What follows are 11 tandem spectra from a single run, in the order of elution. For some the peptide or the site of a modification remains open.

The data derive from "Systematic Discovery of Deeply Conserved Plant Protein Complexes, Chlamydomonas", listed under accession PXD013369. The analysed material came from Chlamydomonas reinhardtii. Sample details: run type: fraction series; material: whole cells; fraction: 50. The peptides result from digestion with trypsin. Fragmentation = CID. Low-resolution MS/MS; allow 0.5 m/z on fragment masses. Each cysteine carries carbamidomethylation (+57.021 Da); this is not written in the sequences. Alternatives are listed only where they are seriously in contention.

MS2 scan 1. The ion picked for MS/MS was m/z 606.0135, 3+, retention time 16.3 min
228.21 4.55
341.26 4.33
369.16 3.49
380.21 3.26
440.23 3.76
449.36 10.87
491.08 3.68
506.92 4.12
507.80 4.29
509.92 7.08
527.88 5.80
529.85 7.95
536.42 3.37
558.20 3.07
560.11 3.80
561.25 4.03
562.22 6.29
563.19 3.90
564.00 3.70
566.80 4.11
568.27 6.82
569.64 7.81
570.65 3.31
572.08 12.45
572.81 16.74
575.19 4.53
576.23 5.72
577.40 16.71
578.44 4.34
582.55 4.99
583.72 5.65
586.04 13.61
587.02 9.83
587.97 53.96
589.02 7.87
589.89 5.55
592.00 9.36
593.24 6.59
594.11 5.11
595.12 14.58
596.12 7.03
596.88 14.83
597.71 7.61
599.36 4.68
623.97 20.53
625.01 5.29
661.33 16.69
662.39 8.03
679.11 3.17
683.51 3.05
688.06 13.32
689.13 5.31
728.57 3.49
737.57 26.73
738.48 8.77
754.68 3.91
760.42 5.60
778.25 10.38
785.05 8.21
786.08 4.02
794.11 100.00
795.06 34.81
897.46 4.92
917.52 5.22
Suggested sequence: VKLVKPHDHVVCVQR at M+2 0.99
Fragment ions: 794.11 -> y13(2+), 737.57 -> y12(2+), 623.97 -> y10(2+), 577.40 -> b10(2+), 661.33 -> y5, 688.06 -> y11(2+), 449.36 -> y7(2+), 785.05 -> y13-H2O(2+), 662.39 -> y5 isotope, 562.22 -> y4, 527.88 -> b9(2+), 760.42 -> y6, 917.52 -> b8, 897.46 -> y7, 228.21 -> b2, 341.26 -> b3, 506.92 -> y8(2+)

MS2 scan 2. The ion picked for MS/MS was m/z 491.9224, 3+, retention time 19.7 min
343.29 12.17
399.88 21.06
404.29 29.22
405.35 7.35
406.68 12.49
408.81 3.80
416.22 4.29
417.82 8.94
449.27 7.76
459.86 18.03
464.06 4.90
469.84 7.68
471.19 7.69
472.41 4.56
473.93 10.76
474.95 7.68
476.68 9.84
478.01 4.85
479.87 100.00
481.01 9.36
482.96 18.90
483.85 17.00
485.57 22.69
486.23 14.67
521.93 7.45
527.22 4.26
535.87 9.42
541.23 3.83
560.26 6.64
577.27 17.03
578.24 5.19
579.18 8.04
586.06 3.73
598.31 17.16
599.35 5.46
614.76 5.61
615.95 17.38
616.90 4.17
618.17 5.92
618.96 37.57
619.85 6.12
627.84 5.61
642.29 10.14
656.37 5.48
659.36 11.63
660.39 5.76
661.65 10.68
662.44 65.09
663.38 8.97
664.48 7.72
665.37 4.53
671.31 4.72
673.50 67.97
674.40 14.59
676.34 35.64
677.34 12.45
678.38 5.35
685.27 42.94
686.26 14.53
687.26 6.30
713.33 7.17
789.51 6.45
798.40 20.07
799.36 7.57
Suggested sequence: KN(+0.98)GYLVISGHPCK 0.98
Fragment ions: 673.50 -> y12(2+), 685.27 -> y6, 676.34 -> b6, 404.29 -> y3, 399.88 -> y7(2+), 798.40 -> y7, 615.95 -> y11(2+), 598.31 -> y5, 577.27 -> b5, 486.23 -> precursor-H2O(3+), 686.26 -> y6 isotope, 677.34 -> b6 isotope, 343.29 -> y6(2+), 535.87 -> b10(2+), 799.36 -> y7 isotope, 405.35 -> y3 isotope, 560.26 -> b5-NH3, 789.51 -> b7, 599.35 -> y5 isotope, 578.24 -> b5 isotope, 541.23 -> y4

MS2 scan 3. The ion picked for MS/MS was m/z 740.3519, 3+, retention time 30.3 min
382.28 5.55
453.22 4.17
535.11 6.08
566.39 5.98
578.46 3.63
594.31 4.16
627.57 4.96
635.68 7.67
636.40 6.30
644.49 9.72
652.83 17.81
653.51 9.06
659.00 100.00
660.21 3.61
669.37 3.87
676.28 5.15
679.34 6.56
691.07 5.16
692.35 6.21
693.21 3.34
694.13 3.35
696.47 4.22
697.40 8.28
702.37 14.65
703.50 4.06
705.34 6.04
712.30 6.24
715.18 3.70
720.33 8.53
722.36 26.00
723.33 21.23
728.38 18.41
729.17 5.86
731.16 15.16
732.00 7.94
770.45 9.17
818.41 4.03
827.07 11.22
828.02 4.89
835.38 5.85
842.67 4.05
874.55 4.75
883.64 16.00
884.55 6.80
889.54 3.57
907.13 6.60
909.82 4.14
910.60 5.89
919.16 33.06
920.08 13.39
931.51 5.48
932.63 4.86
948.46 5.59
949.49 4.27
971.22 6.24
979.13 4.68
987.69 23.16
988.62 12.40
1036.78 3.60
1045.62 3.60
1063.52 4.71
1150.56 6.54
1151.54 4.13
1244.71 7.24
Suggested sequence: LMHALIHDHSDLDNAEQMK at M+1 0.99
Fragment ions: 659.00 -> y17(3+), 919.16 -> y16(2+), 987.69 -> y17(2+), 652.83 -> y17-H2O(3+), 883.64 -> y15(2+), 827.07 -> y14(2+), 644.49 -> y11(2+), 770.45 -> y13(2+), 720.33 -> y6, 907.13 -> b16(2+), 679.34 -> b6, 1150.56 -> y10, 692.35 -> b12(2+), 566.39 -> b5, 835.38 -> y7, 948.46 -> y8, 382.28 -> b3, 1063.52 -> y9, 949.49 -> y8 isotope, 453.22 -> b4, 1151.54 -> y10 isotope, 578.46 -> b10(2+)

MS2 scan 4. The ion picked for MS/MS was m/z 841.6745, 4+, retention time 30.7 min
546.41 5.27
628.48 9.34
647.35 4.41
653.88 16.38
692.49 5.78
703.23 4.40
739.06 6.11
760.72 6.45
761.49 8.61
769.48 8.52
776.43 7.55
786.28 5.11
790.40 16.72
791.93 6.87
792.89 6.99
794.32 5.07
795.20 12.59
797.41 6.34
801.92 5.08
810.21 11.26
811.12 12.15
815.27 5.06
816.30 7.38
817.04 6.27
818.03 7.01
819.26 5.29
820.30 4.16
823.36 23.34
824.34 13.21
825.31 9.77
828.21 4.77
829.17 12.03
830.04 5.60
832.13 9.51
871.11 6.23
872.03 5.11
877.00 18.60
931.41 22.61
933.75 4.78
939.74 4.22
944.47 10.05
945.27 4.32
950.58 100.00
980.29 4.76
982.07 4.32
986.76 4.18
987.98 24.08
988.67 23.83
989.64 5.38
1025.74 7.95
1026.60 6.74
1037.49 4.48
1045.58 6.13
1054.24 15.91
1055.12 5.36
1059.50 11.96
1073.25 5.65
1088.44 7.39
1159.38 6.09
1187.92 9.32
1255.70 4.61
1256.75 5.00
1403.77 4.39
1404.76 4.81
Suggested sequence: VSTLIGYGSPNKADSHDVHGAPLGPDETAATRK at M+2 0.90; VSTLIGYGSPN(+0.98)KADSHDVHGAPLGPDETAATRK at M+1 0.10
The extra dalton could be deamidation or an isotope peak.
Fragment ions, taking the likeliest candidate: 950.58 -> y28(3+), 987.98 -> y29(3+), 988.67 -> y9, 931.41 -> y27(3+), 877.00 -> y26(3+), 653.88 -> y19(3+), 1054.24 -> b21(2+), 829.17 -> y24(3+), 1059.50 -> y31(3+), 810.21 -> y16(2+), 628.48 -> y12(2+), 1187.92 -> b24(2+), 776.43 -> y7, 1045.58 -> y10, 1073.25 -> y21(2+), 989.64 -> y9 isotope, 546.41 -> y5, 1404.76 -> b14 isotope, 1255.70 -> y12, 1037.49 -> y20(2+), 647.35 -> y6, 1403.77 -> b14

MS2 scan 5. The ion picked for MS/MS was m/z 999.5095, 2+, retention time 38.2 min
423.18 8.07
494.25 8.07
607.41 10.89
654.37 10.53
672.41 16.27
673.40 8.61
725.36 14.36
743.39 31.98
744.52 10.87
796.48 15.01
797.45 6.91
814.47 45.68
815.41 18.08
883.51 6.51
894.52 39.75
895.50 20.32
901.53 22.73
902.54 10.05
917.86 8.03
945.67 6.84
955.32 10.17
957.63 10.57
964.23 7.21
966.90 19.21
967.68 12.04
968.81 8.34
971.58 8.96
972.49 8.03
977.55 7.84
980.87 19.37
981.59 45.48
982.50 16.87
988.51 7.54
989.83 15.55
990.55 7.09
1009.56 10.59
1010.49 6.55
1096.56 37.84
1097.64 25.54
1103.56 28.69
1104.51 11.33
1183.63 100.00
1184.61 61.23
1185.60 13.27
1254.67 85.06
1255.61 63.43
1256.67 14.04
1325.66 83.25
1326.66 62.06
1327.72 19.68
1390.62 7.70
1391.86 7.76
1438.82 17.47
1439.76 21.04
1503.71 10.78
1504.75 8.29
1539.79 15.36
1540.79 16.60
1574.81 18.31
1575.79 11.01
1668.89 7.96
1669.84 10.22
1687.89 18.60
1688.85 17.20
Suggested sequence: AKEETLAASSDGTELALYK at M+1 0.99
Fragment ions: 1183.63 -> y11, 1254.67 -> y12, 1325.66 -> y13, 1255.61 -> y12 isotope, 1326.66 -> y13 isotope, 1184.61 -> y11 isotope, 814.47 -> b8, 894.52 -> y8, 1096.56 -> y10, 743.39 -> b7, 1103.56 -> b11, 1097.64 -> y10 isotope, 901.53 -> b9, 895.50 -> y8 isotope, 1687.89 -> b17, 1574.81 -> b16, 815.41 -> b8 isotope, 1438.82 -> y14, 1688.85 -> b17 isotope, 1540.79 -> y15 isotope, 672.41 -> b6, 1539.79 -> y15, 796.48 -> b8-H2O, 725.36 -> b7-H2O, 1104.51 -> b11 isotope, 1575.79 -> b16 isotope, 607.41 -> y5, 744.52 -> b7 isotope, 1503.71 -> b15, 1009.56 -> y9, 654.37 -> b6-H2O, 1669.84 -> b17-H2O, 902.54 -> b9 isotope, 971.58 -> b10-NH3, 673.40 -> b6 isotope, 1504.75 -> b15 isotope, 423.18 -> y3, 494.25 -> y4, 1668.89 -> y16, 1390.62 -> b14, 988.51 -> b10, 1010.49 -> y9 isotope, 883.51 -> b9-H2O

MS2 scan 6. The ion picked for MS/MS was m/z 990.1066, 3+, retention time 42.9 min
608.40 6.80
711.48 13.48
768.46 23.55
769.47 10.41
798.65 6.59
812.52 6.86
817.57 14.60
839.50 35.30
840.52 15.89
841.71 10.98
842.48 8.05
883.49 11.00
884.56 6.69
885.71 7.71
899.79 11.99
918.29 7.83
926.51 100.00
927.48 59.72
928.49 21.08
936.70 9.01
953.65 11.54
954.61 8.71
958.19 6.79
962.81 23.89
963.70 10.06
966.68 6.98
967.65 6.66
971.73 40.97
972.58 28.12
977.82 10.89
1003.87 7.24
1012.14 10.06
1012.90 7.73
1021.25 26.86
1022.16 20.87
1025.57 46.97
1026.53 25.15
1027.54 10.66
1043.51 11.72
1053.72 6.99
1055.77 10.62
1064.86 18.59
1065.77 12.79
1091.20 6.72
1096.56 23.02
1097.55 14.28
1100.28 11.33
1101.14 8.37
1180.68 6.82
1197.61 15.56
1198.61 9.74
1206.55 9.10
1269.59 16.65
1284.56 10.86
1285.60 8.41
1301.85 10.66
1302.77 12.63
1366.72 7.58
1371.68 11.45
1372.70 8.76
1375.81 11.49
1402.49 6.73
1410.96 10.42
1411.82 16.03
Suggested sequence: GVDPTKDVACYCTQSSTAVSACNEFAK at M+2 0.85; GVDPTKDVACYCTQ(+0.98)SSTAVSACNEFAK at M+1 0.10
The extra dalton could be deamidation or an isotope peak.
Fragment ions, taking the likeliest candidate: 926.51 -> y8, 927.48 -> y8 isotope, 1025.57 -> y9, 971.73 -> b18(2+), 839.50 -> y7, 1021.25 -> b19(2+), 768.46 -> y6, 1096.56 -> y10, 1064.86 -> b20(2+), 840.52 -> y7 isotope, 1197.61 -> y11, 1097.55 -> y10 isotope, 1043.51 -> b10, 953.65 -> y17-H2O(2+), 1371.68 -> y13, 1100.28 -> b21(2+), 883.49 -> b9, 1284.56 -> y12, 1301.85 -> b24(2+), 1410.96 -> b26(2+), 769.47 -> y6 isotope, 1012.14 -> b19-H2O(2+), 1198.61 -> y11 isotope, 1206.55 -> b11, 1372.70 -> y13 isotope, 1285.60 -> y12 isotope, 885.71 -> b16(2+), 1366.72 -> b12, 812.52 -> b8, 608.40 -> y5, 1091.20 -> b21-H2O(2+), 884.56 -> b9 isotope, 798.65 -> b14(2+)

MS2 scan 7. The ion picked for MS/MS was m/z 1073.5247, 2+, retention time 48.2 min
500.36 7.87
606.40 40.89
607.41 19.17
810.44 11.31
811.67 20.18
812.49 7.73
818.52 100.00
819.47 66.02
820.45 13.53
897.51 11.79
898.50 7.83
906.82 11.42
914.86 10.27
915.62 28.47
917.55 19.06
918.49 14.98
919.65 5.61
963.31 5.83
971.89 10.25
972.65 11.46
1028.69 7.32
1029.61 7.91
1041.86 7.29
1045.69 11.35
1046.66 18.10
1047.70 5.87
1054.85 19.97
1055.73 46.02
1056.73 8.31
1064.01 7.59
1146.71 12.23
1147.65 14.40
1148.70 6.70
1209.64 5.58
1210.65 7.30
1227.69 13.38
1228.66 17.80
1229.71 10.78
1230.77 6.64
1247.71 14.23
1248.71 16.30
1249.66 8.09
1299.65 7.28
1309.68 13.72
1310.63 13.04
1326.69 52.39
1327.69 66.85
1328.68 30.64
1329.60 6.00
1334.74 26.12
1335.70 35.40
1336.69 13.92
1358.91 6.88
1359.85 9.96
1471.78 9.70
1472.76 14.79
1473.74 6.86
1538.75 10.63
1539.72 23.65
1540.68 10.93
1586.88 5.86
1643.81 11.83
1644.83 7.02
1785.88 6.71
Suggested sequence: MAIWGNHSTTQ(+0.98)VPDFVNAR at M+1 0.40; MAIWGNHSTTQVPDFVNAR at M+2 0.20; MAIWGN(+0.98)HSTTQVPDFVNAR at M+1 0.15; MAIWGNHSTTQVPDFVN(+0.98)AR at M+1 0.10
The extra dalton could be deamidation or an isotope peak.
Fragment ions, taking the likeliest candidate: 818.52 -> y7, 1327.69 -> b12, 819.47 -> y7 isotope, 606.40 -> y5, 1335.70 -> y12, 1328.68 -> b12 isotope, 915.62 -> y16(2+), 1539.72 -> b14, 607.41 -> y5 isotope, 917.55 -> y8, 1046.66 -> y9, 1228.66 -> b11, 1248.71 -> y11, 1472.76 -> y13, 1147.65 -> y10, 1336.69 -> y12 isotope, 1309.68 -> b12-H2O, 1643.81 -> y15, 897.51 -> b8, 810.44 -> b7, 1540.68 -> b14 isotope, 1229.71 -> b11 isotope, 1249.66 -> y11 isotope, 1029.61 -> y9-NH3, 898.50 -> b8 isotope, 1064.01 -> precursor-H2O(2+), 1028.69 -> y9-H2O, 1210.65 -> b11-H2O, 1299.65 -> a12, 1644.83 -> y15 isotope, 1473.74 -> y13 isotope, 1785.88 -> b16, 1148.70 -> y10 isotope, 1047.70 -> y9 isotope, 1586.88 -> y14

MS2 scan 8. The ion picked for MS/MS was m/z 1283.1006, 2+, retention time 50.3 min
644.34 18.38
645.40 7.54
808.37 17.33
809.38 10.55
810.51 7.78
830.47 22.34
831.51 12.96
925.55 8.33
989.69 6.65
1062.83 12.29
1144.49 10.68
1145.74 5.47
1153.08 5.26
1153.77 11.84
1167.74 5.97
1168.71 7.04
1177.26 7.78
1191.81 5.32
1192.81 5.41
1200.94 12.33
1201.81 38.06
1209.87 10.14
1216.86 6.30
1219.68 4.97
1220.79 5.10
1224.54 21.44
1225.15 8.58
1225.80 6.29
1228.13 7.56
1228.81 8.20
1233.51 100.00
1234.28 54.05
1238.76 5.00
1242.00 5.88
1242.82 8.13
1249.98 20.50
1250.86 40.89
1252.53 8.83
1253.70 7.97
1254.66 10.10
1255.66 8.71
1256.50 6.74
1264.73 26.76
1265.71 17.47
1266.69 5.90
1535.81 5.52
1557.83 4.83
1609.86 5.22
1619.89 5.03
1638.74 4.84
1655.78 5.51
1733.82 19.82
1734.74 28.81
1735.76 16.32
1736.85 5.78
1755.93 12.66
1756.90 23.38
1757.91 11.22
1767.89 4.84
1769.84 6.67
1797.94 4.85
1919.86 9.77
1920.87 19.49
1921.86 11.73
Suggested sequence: RYDEEDEQLLQQADADVLQER at M+2 0.80
Fragment ions: 830.47 -> y7, 1733.82 -> b14, 644.34 -> y5, 808.37 -> b6, 831.51 -> y7 isotope, 1755.93 -> y15, 1144.49 -> y10, 809.38 -> b6 isotope, 1254.66 -> y11-H2O, 1919.86 -> b16, 645.40 -> y5 isotope, 1609.86 -> y14-NH3

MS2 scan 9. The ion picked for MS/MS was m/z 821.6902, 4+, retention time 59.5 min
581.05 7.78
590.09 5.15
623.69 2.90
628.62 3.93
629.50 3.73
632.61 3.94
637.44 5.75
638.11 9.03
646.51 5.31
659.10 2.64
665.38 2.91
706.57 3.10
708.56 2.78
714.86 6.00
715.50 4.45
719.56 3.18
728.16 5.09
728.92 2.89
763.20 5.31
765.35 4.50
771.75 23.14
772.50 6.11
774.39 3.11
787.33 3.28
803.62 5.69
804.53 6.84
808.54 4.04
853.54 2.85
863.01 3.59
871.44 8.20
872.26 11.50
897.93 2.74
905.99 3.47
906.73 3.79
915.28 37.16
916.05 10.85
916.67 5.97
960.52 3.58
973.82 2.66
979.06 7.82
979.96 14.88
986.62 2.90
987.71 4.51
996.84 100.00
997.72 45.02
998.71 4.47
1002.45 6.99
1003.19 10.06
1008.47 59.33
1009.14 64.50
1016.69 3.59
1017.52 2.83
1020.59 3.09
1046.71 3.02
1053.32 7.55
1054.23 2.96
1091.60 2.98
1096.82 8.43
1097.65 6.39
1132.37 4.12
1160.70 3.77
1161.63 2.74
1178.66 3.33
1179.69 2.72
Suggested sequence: FLSGYNKPIASIYSTVLQELLVQQHFMR at M+1 0.85
Fragment ions: 996.84 -> y16(2+), 1008.47 -> y26(3+), 915.28 -> y15(2+), 771.75 -> b14(2+) or y12(2+), 1096.82 -> y18(2+), 871.44 -> y14(2+) or b16(2+), 1178.66 -> b11, 1020.59 -> b9, 1091.60 -> b10, 1179.69 -> b11 isotope

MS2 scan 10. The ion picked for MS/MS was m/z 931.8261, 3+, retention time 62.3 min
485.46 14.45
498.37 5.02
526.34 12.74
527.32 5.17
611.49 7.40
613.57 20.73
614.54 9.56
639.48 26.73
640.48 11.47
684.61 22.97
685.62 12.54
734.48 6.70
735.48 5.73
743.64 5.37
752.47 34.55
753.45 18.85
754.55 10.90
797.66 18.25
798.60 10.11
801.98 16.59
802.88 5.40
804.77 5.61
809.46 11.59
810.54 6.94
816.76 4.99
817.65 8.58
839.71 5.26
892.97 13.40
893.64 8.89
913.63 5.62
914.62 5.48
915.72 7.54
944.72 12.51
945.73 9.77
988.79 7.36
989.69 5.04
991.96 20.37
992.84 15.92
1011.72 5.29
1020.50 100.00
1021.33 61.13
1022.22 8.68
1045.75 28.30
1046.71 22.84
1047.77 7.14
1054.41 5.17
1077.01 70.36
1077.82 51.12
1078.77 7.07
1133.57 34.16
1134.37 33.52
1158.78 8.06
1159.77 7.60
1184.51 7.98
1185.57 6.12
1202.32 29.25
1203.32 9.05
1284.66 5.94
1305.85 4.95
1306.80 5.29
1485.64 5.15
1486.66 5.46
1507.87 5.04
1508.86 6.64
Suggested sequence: DCLHLLGPYDVSDFLTFLAGAPLKK at M+3 0.99
Fragment ions: 1020.50 -> y19(2+), 1077.01 -> y20(2+), 752.47 -> b6, 1133.57 -> y21(2+), 1045.75 -> y10, 639.48 -> b5, 684.61 -> y7, 1046.71 -> y10 isotope, 613.57 -> y6, 991.96 -> y18(2+), 753.45 -> b6 isotope, 797.66 -> y8, 485.46 -> y4, 892.97 -> y24(3+), 526.34 -> b4, 685.62 -> y7 isotope, 944.72 -> y9, 809.46 -> b7, 640.48 -> b5 isotope, 798.60 -> y8 isotope, 614.54 -> y6 isotope, 1158.78 -> y11, 810.54 -> b7 isotope, 1486.66 -> b13 isotope, 743.64 -> b13(2+), 527.32 -> b4 isotope, 1054.41 -> b18(2+), 1485.64 -> b13, 1507.87 -> y14, 498.37 -> a4, 1305.85 -> y12

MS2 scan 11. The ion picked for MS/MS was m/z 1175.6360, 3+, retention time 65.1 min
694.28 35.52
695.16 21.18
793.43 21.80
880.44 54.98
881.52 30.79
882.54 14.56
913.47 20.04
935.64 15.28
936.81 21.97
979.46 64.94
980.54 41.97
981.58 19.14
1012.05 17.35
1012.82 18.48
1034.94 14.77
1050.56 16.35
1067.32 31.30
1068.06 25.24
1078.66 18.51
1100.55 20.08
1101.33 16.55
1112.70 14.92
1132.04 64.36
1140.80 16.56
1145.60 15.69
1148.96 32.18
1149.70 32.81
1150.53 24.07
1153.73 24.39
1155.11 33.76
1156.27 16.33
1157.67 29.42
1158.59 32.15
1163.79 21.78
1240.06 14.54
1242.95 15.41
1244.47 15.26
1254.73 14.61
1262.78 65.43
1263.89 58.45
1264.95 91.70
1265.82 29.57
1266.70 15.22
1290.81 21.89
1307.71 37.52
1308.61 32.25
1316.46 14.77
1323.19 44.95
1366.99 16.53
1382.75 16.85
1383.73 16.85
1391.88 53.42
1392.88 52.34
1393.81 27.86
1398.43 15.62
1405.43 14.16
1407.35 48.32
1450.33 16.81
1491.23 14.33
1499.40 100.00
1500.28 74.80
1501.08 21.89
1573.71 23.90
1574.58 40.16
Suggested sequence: QLAIAEPLVDIVEPDQIASTIQTVVSVDISTMK at M+1 0.75; QLAIAEPLVDIVEPDQ(+0.98)IASTIQTVVSVDISTMK 0.10
The extra dalton could be deamidation or an isotope peak.
Fragment ions, taking the likeliest candidate: 1262.78 -> b12, 979.46 -> y9, 1132.04 -> y21(2+), 1263.89 -> b12 isotope, 880.44 -> y8, 1391.88 -> b13, 1392.88 -> b13 isotope, 1323.19 -> b25(2+), 980.54 -> y9 isotope, 1307.71 -> y12, 694.28 -> y6, 1308.61 -> y12 isotope, 1067.32 -> y20(2+), 881.52 -> y8 isotope, 1573.71 -> b30(2+), 793.43 -> y7, 1163.79 -> b11, 695.16 -> y6 isotope, 1078.66 -> y10, 1050.56 -> b10, 1145.60 -> b11-H2O, 935.64 -> b9